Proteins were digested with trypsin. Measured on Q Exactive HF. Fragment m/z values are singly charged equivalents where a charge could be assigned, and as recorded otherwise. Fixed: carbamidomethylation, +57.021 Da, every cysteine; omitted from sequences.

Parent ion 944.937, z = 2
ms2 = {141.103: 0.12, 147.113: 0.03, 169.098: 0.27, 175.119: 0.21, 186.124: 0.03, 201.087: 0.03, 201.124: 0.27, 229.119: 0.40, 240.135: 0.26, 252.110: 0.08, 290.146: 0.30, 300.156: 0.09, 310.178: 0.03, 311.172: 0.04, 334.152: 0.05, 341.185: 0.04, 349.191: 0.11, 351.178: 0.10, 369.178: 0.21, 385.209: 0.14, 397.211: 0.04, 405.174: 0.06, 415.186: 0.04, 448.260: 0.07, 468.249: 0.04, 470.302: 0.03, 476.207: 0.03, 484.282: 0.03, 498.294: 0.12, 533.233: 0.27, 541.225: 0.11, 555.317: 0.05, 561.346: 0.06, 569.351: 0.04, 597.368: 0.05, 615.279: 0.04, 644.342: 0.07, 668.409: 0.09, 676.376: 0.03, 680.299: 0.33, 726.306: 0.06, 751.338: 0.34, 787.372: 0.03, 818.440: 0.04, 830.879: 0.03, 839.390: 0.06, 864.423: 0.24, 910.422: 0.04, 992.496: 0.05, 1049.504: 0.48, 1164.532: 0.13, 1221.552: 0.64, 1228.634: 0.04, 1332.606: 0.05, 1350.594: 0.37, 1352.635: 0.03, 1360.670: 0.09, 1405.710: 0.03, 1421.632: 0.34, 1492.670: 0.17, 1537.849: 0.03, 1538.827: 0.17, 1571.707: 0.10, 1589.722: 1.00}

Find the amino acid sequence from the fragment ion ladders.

The precursor sits at m/z 944.937 with charge 2+, so the neutral mass is 1887.859 Da.

We read the y series from the C-terminus, starting from water plus a proton (19.018):
y1 175.119: +156.101 = R
y2 290.146: +115.027 = D
y3 405.174: +115.028 = D
y4 476.207: +71.033 = A
y5 533.233: +57.026 = G
y6 680.299: +147.066 = F
y7 751.338: +71.039 = A
y8 864.423: +113.085 = L/I
y10 1049.504: +185.081 = a mass that would fit A + N, or G + Q
y11 1164.532: +115.028 = D
y12 1221.552: +57.020 = G
y13 1350.594: +129.042 = E
y14 1421.632: +71.038 = A
y15 1492.670: +71.038 = A
y16 1589.722: +97.052 = P
The whole peptide (MH+) lies 299.14 above the last y ion, matching a mass that would fit L/I + W

Starting from a proton (1.007), the b series reads from the N-terminus:
b2 229.119: +228.112 = a mass that would fit D + L/I, or E + V, or M + P
b3 300.156: +71.037 = A
b4 397.211: +97.055 = P
b5 468.249: +71.038 = A

Partial sequence: [228.112 Da]APAAEGD[185.081 Da]LAFGADDR. Leu and Ile weigh the same, so both are written L.

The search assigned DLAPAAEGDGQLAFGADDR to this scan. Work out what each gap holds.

- DL: calculated 228.111, observed 228.112
- GQ: calculated 185.080, observed 185.081
The peptide's calculated mass is 1887.860 Da.

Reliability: 0.99
Fragment annotation:
- int(AP-CO), 141.10
- int(AP), 169.10
- y1, 175.12
- int(AE), 201.09
- a2, 201.12
- b2, 229.12
- int(APA), 240.14
- y2, 290.15
- b3, 300.16
- int(APAA), 311.17
- int(PAAE), 369.18
- b4, 397.21
- y3, 405.17
- b5, 468.25
- y4, 476.21
- y5, 533.23
- int(PAAEGD), 541.23
- y6, 680.30
- y7, 751.34
- y17²⁺, 830.88
- y8, 864.42
- y10, 1049.50
- y11, 1164.53
- y12, 1221.55
- y13, 1350.59
- y14, 1421.63
- y15, 1492.67
- y16-H2O, 1571.71
- y16, 1589.72